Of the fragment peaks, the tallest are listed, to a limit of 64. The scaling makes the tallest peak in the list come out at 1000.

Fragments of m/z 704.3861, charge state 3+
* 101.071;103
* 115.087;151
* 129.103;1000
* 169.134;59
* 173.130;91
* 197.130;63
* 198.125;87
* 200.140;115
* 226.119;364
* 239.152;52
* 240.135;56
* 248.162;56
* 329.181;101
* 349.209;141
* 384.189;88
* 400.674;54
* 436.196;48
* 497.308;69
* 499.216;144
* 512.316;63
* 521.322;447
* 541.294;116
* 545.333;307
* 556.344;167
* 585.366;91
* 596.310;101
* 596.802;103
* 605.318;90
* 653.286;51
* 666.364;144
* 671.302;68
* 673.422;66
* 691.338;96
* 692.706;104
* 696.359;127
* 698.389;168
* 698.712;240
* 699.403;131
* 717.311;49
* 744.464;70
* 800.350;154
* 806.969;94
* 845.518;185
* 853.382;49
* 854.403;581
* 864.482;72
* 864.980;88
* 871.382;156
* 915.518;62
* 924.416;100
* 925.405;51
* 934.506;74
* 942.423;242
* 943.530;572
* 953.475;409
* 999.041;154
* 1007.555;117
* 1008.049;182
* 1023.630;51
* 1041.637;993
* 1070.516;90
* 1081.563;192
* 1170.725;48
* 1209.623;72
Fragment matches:
248.162,y2 +TK
349.209,y3 +T
545.333,y5 +PV
673.422,y6 +K
744.464,y7 +A
845.518,y8 +T
1041.637,y10 +PV
521.322,y10 2+
585.366,y11 2+ +K
806.969,y16 2+
864.482,y17 2+ +D
943.530,y19 2+ +GT
1007.555,y20 2+ +Q
226.119,b2 +PQ
384.189,b4 +GT
499.216,b5 +D
671.302,b7 +TA
800.350,b8 +E
871.382,b9 +A
942.423,b10 +A
1070.516,b11 +K
129.103,y1-H2O
1023.630,y10-H2O
512.316,y10-H2O 2+
934.506,y19-H2O 2+
999.041,y20-NH3 2+
653.286,b7-H2O
853.382,b9-H2O
924.416,b10-H2O
925.405,b10-NH3
198.125,a2
698.389,precursor-H2O 3+
698.712,precursor-NH3 3+
169.134,PV-CO internal
197.130,PV internal
200.140,AK internal
497.308,PVTAK internal
101.071,imm Q
864.980,y17 2+ isotope
1008.049,y20 2+ isotope
Leading candidate: PQGTDTAEAAKPVTAKPVTTK - 0.99
Mods: none; Molecular formula: C91H155N25O32; Monoisotopic mass: 2110.1270 Da; Bond coverage: 15 of 20; Source protein: Pyruvate ferredoxin/flavodoxin oxidoreductase protein (DEACI_0623, A0A8S0XV34); Observed mass: 2110.136 Da; Stretches of unproven order: G3-T4, T6-A7, P12-V13, P17-V18, T20-K21

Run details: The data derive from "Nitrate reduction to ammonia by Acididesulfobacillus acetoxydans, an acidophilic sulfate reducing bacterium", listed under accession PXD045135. The sample was obtained from Acididesulfobacillus acetoxydans. Conditions of this sample: strain: DSM 29876; material: cells; medium: anoxic basal medium with glycerol and yeast extract; time: mid-exponential phase; treatment: sulfate as electron acceptor (20 mM sulfate). The peptides result from digestion with trypsin. How were the spectra acquired? On Orbitrap Exploris 480, using HCD.